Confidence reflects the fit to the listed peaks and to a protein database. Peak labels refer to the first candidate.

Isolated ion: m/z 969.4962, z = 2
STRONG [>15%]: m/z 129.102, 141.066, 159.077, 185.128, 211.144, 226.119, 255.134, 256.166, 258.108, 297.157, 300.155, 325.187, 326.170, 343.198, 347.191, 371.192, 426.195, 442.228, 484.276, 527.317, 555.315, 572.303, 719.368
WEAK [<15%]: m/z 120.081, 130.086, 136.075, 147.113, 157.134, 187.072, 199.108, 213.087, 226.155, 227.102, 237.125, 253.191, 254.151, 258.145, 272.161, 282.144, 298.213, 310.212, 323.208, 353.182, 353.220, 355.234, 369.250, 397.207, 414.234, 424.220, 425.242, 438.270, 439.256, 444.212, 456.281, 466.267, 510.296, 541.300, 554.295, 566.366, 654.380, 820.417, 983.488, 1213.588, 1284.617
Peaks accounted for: 120.081 -> imm. F | 129.102 -> y1-18 | 130.086 -> y1-17 | 136.075 -> imm. Y | 147.113 -> y1 | 157.134 -> int. AL-28 | 159.077 -> a2 | 185.128 -> int. AL | 187.072 -> b2 | 226.119 -> int. PQ | 256.166 -> int. ALA | 258.145 -> y2-18 | 272.161 -> a3 | 282.144 -> b3-18 | 297.157 -> int. PQA | 298.213 -> int. LAI | 300.155 -> b3 | 343.198 -> a4 | 347.191 -> y3 | 353.182 -> b4-18 | 355.234 -> int. AIAV | 369.250 -> int. ALAI | 371.192 -> b4 | 426.195 -> int. PQAE | 456.281 -> a5 | 466.267 -> b5-18 | 484.276 -> b5 | 527.317 -> a6 | 554.295 -> y5-18 | 555.315 -> b6 | 572.303 -> y5 | 654.380 -> b7 | 719.368 -> y6 | 820.417 -> y7 | 983.488 -> y8 | 1213.588 -> y10 | 1284.617 -> y11
Sequence: N[+0.9840]ALAIAVATEYTFPQAEK - confident
Precursor mass error: -0.2 ppm | Intensity explained: 70% | Measured neutral mass: 1936.978 Da

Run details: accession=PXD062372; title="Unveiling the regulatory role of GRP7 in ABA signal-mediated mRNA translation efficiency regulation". The sample was taken from Arabidopsis thaliana. Anti-FLAG immunoprecipitation from three-day-old seedlings; elution in SDS buffer, Coomassie gel, in-gel DTT reduction, iodoacetamide alkylation, trypsin digestion, acetonitrile peptide extraction; nanoLC-MS/MS on Q Exactive. Recorded for this sample: material: seedlings, 3 days old; strain: Col-0; genotype: pACTIN2::FLAG-eL18y transgenic; extract: anti-FLAG immunoprecipitate; method: in-gel digest, nanoLC-MS/MS Q Exactive. Digestion was done with trypsin. Precursors were fragmented using HCD.